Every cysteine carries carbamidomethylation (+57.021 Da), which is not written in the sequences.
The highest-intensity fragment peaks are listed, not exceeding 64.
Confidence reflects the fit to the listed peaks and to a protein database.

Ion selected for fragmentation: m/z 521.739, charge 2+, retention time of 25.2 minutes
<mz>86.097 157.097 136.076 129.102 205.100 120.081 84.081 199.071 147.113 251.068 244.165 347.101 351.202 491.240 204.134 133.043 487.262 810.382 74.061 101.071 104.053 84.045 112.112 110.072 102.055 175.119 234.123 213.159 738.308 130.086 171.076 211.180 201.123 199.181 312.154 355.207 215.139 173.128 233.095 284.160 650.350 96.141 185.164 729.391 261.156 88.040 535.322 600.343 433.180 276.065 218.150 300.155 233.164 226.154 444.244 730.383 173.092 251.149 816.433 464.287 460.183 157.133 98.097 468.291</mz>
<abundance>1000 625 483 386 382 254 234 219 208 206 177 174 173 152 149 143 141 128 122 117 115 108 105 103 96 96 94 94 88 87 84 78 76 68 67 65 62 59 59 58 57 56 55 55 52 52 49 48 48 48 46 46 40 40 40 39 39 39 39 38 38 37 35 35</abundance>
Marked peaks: {"y1": 147.113, "y2": 204.134, "y3": 351.202, "y4": 464.287, "y5": 535.322, "y6": 650.350, "y7": 810.382, "b2": 233.095, "y1-H2O": 129.102, "y1-NH3": 130.086, "a1": 74.061, "a2": 205.100, "internal DAL": 300.155, "internal CDA": 347.101, "internal CDAL": 460.183, "immonium K-NH3": 84.081, "immonium L/I": 86.097, "immonium D": 88.040, "immonium M": 104.053, "immonium F": 120.081, "immonium C(cam)": 133.043}
Top candidate: TMCDALFGK
Confidence: near certain
Lower-ranked matches: nothing close
Molecular formula: C44H71N11O14S2
Monoisotopic mass: 1041.4623 Da
Explained intensity: 47%
Bonds covered: 7 of 8
Observed mass: 1041.463 Da
Order taken from the database: T1-M2

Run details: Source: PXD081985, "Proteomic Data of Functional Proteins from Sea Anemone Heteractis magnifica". Sample details: organism: Heteractis magnifica; material: tentacle tissue. Protein cleavage by trypsin. Measured on Q Exactive (HCD).